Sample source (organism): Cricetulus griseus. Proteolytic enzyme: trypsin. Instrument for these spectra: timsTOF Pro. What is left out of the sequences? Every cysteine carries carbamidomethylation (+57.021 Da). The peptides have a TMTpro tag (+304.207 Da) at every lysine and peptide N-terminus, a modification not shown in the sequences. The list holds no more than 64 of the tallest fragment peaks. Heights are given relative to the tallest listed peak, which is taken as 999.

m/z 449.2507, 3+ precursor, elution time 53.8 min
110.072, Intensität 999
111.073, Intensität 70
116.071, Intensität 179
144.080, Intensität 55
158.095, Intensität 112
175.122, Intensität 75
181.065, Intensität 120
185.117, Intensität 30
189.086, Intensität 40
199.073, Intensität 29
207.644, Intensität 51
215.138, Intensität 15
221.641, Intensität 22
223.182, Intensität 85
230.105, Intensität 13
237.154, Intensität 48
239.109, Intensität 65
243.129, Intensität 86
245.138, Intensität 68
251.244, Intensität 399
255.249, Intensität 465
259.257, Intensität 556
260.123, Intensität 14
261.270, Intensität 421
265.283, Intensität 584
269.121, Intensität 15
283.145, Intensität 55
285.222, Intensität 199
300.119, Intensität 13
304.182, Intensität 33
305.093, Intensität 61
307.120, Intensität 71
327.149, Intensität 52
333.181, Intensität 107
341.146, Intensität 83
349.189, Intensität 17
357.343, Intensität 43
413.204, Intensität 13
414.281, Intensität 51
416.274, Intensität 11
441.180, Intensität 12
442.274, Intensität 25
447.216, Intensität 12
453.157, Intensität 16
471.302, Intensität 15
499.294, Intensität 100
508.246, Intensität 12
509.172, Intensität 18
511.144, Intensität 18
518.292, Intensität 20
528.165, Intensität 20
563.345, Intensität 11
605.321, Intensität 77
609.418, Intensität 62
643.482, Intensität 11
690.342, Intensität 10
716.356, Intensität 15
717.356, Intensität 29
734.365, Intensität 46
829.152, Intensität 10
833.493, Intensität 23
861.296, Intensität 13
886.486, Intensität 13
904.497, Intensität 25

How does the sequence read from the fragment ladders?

For precursor m/z 449.2507 and charge 3+: neutral mass 1344.730 Da.

From a start of water plus a proton (19.018), the y ions read from the C-terminal end:
y1 175.122: +156.104 = R
y? 518.292: +343.170 = a gap, not read here
y? 605.321: +87.029 = S
y? 734.365: +129.044 = E
Delta (MH+ - last y): 611.37 = a gap, not read here

Here is the b series, read from the N-terminus and starting from a proton (1.007):
b1 442.274: +441.267 = H with the terminal +304.21
b2 499.294: +57.020 = G

Joining the ladders at b 499.294 and y 734.365: 113.09 = L/I

These steps get as far as HGLES<gap 343.170>R, leaving the gaps open. Mass does not tell L from I, so L stands for either.

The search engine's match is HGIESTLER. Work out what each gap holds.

Gap 343.170 -> TLE (343.174)
Whole peptide: calculated 1344.732 Da, measured 1344.730.

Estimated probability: 99%
Peak annotations: y1 +R = 175.122; y4 +TLE = 518.292; y5 +S = 605.321; y6 +E = 734.365; b1 +H = 442.274; b1++ = 221.641; b2 +G = 499.294; y1-NH3 = 158.095; y6-H2O = 716.356; a1 = 414.281; a2 = 471.302; immonium H = 110.072